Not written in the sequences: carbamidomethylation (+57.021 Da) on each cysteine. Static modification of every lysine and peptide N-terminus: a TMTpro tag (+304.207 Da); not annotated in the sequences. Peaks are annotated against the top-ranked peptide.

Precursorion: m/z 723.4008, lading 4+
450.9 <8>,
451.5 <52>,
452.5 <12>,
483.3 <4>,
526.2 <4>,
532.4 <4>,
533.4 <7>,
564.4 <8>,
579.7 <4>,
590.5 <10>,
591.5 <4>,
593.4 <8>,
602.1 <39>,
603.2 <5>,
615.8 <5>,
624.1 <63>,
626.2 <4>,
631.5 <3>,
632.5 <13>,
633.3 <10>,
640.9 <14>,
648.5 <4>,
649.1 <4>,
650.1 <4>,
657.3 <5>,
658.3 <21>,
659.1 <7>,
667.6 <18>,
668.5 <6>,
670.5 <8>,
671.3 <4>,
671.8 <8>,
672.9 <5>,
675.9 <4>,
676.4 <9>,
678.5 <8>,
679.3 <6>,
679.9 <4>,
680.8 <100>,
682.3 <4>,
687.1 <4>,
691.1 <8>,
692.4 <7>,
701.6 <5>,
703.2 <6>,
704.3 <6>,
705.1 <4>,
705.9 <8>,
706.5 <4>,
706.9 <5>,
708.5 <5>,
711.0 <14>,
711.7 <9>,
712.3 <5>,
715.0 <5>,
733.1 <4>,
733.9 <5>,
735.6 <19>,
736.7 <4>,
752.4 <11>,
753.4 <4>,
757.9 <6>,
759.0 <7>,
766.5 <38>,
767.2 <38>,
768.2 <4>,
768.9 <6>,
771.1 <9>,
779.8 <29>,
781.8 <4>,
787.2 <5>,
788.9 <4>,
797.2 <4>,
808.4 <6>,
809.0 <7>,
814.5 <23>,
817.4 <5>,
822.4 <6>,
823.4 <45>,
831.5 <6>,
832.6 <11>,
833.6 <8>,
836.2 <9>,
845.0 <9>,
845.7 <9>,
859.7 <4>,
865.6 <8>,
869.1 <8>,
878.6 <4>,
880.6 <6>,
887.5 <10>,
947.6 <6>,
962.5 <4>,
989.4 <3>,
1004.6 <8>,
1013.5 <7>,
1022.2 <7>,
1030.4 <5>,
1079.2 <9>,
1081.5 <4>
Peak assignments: {"451.5": "y1+", "564.4": "y2+", "678.5": "y3+", "735.6": "y4+", "602.1": "y8++", "766.5": "y11++", "823.4": "y12++", "887.5": "y13++", "533.4": "b2+", "832.6": "b4+", "947.6": "b5+", "1004.6": "b6+", "624.1": "b8++", "680.8": "b9++", "845.0": "b12++", "836.2": "b12-H2O++", "452.5": "y1+ 13C", "736.7": "y4+ 13C"}
Match: DLWLDGNQLSELPQEIGNLK, 0.99
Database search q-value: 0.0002
From protein: Leucine-rich repeat-containing protein 1 (Lrrc1, Q80VQ1)
Position in protein: 201-220
Protein's organism: Mus musculus

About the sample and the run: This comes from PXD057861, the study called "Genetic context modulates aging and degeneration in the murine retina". This sample is of Mus musculus origin. Conditions of this sample: material: retina; mixed conditions: nine mouse strains at 4, 12 and 18 months, both sexes, plus pooled carrier channel. Proteolysis: trypsin. Spectra were recorded on Orbitrap Eclipse using CID fragmentation. The fragment scans are low resolution (about ±0.5 m/z).